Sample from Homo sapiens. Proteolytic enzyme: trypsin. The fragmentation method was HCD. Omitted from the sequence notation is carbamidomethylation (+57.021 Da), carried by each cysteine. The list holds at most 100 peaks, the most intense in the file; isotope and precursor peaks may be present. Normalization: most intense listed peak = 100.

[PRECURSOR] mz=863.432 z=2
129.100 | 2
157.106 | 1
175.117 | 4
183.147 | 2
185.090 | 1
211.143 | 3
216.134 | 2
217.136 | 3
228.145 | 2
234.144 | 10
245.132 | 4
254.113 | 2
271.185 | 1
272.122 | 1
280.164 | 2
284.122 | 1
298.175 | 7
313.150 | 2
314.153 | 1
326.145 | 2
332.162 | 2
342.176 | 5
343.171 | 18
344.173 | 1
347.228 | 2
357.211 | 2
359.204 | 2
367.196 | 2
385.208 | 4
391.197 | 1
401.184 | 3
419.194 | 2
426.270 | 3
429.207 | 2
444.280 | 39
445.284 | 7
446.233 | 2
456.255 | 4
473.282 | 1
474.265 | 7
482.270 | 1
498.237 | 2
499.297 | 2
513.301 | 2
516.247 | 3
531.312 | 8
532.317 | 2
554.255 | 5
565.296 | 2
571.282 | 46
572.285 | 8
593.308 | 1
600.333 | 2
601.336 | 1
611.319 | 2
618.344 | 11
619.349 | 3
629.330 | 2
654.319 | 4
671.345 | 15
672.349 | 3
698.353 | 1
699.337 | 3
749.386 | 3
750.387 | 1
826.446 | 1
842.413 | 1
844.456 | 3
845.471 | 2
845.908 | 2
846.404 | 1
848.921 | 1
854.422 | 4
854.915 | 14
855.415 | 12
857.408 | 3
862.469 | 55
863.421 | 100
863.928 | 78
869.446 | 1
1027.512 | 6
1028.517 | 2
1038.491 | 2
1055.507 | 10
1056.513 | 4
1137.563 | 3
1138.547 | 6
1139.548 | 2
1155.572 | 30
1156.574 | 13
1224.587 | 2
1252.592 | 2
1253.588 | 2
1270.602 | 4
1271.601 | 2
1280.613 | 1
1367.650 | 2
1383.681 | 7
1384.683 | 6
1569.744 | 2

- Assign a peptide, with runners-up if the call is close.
  RADLN(deam)QGIGEPQSPSR
Assignment confidence: very strong, 99%

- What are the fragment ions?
  - parent^2, 863.421
- parent^2 iso1, 863.928
- b5, 571.282
- y11, 1155.572
- b3, 343.171
- y6, 671.345
- parent-NH3^2, 854.915
- y11 iso1, 1156.574
- parent-NH3^2 iso1, 855.415
- b10, 1055.507
- b5 iso1, 572.285
- y13, 1383.681
- y11-NH3, 1138.547
- y10, 1027.512
- y13 iso1, 1384.683
- b5-NH3, 554.255
- y3-NH3, 342.176
- y12, 1270.602
- b4, 456.255
- y6-NH3, 654.319
- parent-H2O^2, 854.422
- b10 iso1, 1056.513
- y1, 175.117
- y8, 857.408
- b6, 699.337
- y6 iso1, 672.349
- y11-H2O, 1137.563
- b3-NH3, 326.145
- y10 iso1, 1028.517
- y11-NH3 iso1, 1139.548
- b13, 1367.650
- y8^2, 429.207
- y12 iso1, 1271.601
- int PQS, 313.150
- y3, 359.204
- int SPS-H2O, 254.113
- y15, 1569.744
- y4, 446.233
- y12-H2O iso1, 1253.588
- y12-H2O, 1252.592
- b2, 228.145
- b10-NH3, 1038.491
- b8, 869.446
- b12, 1280.613
- b3 iso1, 344.173
- int SPS, 272.122
- int SP, 185.090
- y1-H2O, 157.106
- int GEP, 284.122

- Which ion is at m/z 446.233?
  The peak at m/z 446.233 is y4: the last 4 residues (SPSR), charge 1+.

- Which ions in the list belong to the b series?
  b2, b3, b4, b5, b6, b8, b10, b12 and b13.

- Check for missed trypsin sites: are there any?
  Yes, 1; the enzyme did not cut after R1.

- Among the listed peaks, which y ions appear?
  y1, y3, y4, y6, y8, y10, y11, y12, y13 and y15.